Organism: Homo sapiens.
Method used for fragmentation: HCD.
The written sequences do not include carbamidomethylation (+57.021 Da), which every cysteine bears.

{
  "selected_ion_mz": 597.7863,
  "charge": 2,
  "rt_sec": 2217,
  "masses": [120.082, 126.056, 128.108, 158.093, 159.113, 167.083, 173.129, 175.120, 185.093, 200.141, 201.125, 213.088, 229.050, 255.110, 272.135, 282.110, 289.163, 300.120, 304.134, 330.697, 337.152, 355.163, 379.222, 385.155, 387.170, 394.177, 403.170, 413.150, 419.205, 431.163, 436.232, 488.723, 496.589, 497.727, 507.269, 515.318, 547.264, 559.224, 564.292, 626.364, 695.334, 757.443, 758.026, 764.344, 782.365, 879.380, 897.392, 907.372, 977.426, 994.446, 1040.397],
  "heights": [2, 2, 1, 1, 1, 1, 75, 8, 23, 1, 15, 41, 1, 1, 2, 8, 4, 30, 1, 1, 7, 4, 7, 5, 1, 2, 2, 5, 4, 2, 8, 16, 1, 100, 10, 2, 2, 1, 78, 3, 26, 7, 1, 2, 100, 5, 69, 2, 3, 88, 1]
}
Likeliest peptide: SLPDSMGAFNR (secure, 99%)
Molecular formula: C50H79N15O17S
Protein's organism: Homo sapiens
Neutral mass: 1193.558 Da
Matched peaks: y9++ (497.727), y7+ (782.365), y9+ (994.446), y5+ (564.292), a2+ (173.129), y8+ (897.392), internal PD (213.088), internal PDS (300.120), y6+ (695.334), internal PD-CO (185.093), y9-H2O++ (488.723), b2+ (201.125), y4+ (507.269), y3+ (436.232), internal PDS-H2O (282.110), y1+ (175.120), y8-H2O+ (879.380), y2+ (289.163), y3-NH3+ (419.205), y9-NH3+ (977.426), y2-NH3+ (272.135), y5-NH3+ (547.264), F immonium (120.082), internal PDSM (431.163), internal PDSMGA (559.224), y1-NH3+ (158.093)